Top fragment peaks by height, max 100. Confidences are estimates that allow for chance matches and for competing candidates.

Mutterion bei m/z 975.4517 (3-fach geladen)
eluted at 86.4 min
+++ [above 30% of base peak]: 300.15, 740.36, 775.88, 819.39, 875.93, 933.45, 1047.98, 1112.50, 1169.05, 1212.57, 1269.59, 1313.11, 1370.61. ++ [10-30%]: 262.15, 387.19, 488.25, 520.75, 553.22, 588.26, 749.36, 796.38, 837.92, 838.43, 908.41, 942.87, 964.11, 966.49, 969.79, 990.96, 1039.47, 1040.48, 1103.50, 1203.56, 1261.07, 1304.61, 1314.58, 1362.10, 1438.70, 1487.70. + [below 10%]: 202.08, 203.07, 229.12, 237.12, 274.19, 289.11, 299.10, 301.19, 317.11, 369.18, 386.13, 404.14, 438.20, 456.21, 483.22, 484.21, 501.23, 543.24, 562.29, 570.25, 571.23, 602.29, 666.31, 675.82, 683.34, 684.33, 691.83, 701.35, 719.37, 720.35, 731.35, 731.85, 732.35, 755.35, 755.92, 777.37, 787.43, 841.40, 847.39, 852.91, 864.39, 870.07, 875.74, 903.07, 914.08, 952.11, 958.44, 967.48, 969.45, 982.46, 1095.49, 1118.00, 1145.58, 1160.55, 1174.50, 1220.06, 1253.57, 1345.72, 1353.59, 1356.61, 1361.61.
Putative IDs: {"ALDSNSLENDDLSAPGREPGHFNPESR": "secure"}
Chemical formula: C121H186N38O47; Calculated monoisotopic mass: 2923.3333 Da; Precursor mass error: +0.0 ppm; Organism: Homo sapiens; Observed mass: 2923.333 Da
Ions assigned: 202.08 (internal SN), 203.07 (internal DS), 229.12 (internal LD), 262.15 (y2), 289.11 (internal SNS), 299.10 (internal DSN-H2O), 300.15 (b3), 317.11 (internal DSN), 369.18 (b4-H2O), 387.19 (b4), 404.14 (internal DSNS), 483.22 (b5-H2O), 484.21 (b5-NH3), 488.25 (y4), 501.23 (b5), 520.75 (y9^2), 570.25 (b6-H2O), 571.23 (b6-NH3), 588.26 (b6), 602.29 (y5), 683.34 (b7-H2O), 684.33 (b7-NH3), 691.83 (y12^2), 701.35 (b7), 731.35 (y6-H2O), 731.85 (y13-NH3^2), 732.35 (y13-NH3^2+i), 740.36 (y13^2), 749.36 (y6), 775.88 (y14^2), 819.39 (y15^2), 875.93 (y16^2), 914.08 (y25^3), 933.45 (y17^2), 969.45 (precursor-H2O^3), 969.79 (precursor-NH3^3), 982.46 (b19-H2O^2), 990.96 (y18^2), 1039.47 (y19-NH3^2), 1040.48 (y9), 1047.98 (y19^2), 1103.50 (y20-H2O^2), 1112.50 (y20^2), 1160.55 (y21-NH3^2), 1169.05 (y21^2), 1203.56 (y22-H2O^2), 1212.57 (y22^2), 1261.07 (y23-NH3^2), 1269.59 (y23^2), 1313.11 (y24^2), 1361.61 (y25-H2O^2), 1362.10 (y25-NH3^2), 1370.61 (y25^2)

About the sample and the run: Species listed for the study: Homo sapiens and Mus musculus. The proteins were cleaved with trypsin. What were the spectra measured on? Q Exactive.